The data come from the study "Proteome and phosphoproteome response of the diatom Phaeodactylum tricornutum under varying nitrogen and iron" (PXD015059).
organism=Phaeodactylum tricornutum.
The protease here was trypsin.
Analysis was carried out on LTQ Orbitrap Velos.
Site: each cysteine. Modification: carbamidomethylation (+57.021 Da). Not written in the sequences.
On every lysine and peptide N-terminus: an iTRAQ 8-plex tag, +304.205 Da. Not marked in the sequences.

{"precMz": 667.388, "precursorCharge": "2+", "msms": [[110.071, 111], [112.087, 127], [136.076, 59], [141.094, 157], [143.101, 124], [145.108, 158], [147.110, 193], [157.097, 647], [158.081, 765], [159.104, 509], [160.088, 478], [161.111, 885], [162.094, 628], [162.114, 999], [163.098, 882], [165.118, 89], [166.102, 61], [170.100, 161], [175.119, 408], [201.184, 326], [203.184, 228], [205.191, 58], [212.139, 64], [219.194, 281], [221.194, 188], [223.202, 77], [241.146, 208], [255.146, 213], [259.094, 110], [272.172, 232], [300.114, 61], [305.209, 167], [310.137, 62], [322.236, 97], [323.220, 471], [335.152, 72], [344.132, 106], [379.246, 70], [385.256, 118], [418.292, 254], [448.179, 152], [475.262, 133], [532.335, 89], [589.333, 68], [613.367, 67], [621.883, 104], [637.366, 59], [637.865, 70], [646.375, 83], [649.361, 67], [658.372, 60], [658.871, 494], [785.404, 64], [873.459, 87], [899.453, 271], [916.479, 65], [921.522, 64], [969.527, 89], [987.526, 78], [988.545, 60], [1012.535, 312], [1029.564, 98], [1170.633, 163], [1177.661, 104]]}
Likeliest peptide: INTCRLPR - 98%
Calculated mass: 1332.7603 Da; Matched intensity: 18%; Bond coverage: 5 of 7; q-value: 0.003; Source protein: Large ribosomal subunit protein uL23c (rpl23, A0T0I0); Location: 61-68; Organism: Phaeodactylum tricornutum
Assigned peaks: {"R-NH3 immonium": 112.087, "y1": 175.119, "y2-NH3": 255.146, "y2": 272.172, "y3": 385.256, "b1": 418.292, "b5++": 475.262, "b2": 532.335, "precursor-NH3++": 658.871, "y6-NH3": 785.404, "y7-NH3": 899.453, "y7": 916.479}